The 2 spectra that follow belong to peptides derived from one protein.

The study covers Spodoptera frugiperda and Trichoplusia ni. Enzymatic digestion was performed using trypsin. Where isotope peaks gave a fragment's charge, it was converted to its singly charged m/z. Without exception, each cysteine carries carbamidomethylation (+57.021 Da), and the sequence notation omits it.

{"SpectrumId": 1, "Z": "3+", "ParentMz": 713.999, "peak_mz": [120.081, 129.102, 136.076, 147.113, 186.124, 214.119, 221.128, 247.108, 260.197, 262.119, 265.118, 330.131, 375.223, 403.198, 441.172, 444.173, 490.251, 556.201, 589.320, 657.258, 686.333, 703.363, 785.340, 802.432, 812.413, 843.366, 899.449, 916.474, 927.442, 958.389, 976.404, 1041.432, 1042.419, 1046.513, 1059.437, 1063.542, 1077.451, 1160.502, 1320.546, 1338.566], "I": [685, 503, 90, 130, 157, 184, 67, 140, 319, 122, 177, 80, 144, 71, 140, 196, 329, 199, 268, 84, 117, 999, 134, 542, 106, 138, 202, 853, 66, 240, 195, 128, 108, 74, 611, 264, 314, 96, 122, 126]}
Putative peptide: EYKPNNDDTFNVNVDDIK
How sure: 99%
Not ruled out: n/a
Explained peaks:
120.081 immonium F
129.102 y1-H2O+
136.076 immonium Y
147.113 y1+
186.124 NV-CO internal
214.119 NV internal
260.197 y2+
262.119 FN internal
265.118 a2+
330.131 VDD internal
375.223 y3+
403.198 b3-H2O+
441.172 PNND internal
444.173 NVDD internal
490.251 y4+
556.201 PNNDD internal
589.320 y5+
686.333 y6-NH3+
703.363 y6+
802.432 y7+
843.366 b7-H2O+
899.449 y8-NH3+
916.474 y8+
958.389 b8-H2O+
976.404 b8+
1046.513 y9-NH3+
1059.437 b9-H2O+
1063.542 y9+
1077.451 b9+
1320.546 b11-H2O+
1338.566 b11+

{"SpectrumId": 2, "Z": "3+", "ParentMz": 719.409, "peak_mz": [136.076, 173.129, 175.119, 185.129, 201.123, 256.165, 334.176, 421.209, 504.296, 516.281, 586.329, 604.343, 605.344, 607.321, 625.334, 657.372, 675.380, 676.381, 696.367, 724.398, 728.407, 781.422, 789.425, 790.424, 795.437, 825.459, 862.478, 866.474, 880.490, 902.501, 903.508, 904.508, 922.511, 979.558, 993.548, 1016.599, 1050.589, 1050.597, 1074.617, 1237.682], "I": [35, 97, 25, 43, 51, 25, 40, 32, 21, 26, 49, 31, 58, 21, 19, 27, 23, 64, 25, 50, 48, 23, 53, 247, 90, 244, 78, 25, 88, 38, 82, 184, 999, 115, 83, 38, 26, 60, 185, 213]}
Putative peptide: LAAPAGAAGTVVALAPPAAPNTVR
How sure: 99%
Not ruled out: n/a
Explained peaks:
173.129 TV-CO internal
175.119 y1+
185.129 b2+
201.123 TV internal
256.165 b3+
586.329 y5+
605.344 b8-H2O+
657.372 y6+
728.407 y7+
781.422 b10+
825.459 y8+
862.478 b11-H2O+
880.490 b11+
902.501 y20++
904.508 y9-H2O+
922.511 y9+
979.558 b12+
993.548 y10+
1050.597 b13+

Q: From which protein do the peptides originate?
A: 5'-3' exoribonuclease 1 (LOC113502334, A0A7E5WHN5, Trichoplusia ni).